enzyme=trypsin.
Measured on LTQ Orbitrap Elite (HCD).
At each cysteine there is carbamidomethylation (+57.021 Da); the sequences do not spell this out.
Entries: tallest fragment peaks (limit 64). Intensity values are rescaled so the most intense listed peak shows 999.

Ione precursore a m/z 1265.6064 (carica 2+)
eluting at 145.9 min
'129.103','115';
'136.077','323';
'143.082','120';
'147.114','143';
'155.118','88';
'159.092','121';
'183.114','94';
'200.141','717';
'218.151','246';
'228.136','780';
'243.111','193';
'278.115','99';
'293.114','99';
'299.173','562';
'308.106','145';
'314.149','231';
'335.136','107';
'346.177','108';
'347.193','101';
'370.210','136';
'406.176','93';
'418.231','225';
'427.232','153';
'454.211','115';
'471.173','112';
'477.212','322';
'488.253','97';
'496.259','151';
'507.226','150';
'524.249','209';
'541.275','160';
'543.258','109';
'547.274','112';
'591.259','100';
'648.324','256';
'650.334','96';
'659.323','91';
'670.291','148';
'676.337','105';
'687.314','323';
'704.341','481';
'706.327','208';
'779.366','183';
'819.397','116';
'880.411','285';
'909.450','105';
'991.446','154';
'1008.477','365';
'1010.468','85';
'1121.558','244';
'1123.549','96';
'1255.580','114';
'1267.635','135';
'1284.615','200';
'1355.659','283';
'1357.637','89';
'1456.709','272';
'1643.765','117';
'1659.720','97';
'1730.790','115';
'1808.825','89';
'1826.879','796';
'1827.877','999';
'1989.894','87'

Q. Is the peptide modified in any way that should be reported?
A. Negative.

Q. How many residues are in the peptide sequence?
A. 23 residues in total.

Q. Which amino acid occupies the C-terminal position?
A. K, lysine.

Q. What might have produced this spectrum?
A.
#1 NIAAGNYPSWTAYIQTMTEAEAK | 0.99

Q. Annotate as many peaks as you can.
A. y1 = 147.114, y2 = 218.151, y3 = 347.193, y4 = 418.231, y5 = 547.274, y6 = 648.324, y7 = 779.366, y8 = 880.411, y9 = 1008.477, y10 = 1121.558, y11 = 1284.615, y12 = 1355.659, y13 = 1456.709, y16 = 1826.879, b2 = 228.136, b3 = 299.173, b4 = 370.210, b5 = 427.232, b6 = 541.275, b7 = 704.341, y1-H2O = 129.103, y9-NH3 = 991.446, b6-NH3 = 524.249, b7-NH3 = 687.314, a2 = 200.141, int(AA) = 143.082, int(AGN) = 243.111, int(NY) = 278.115, int(AAGN) = 314.149, int(GNY) = 335.136, int(AGNY) = 406.176, int(PSWTA) = 543.258, int(PSWTAY) = 706.327, immonium Y = 136.077, immonium W = 159.092, y16 iso1 = 1827.877

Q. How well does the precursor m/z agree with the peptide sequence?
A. The error is +5.4 ppm relative to the theoretical m/z of 1265.5996.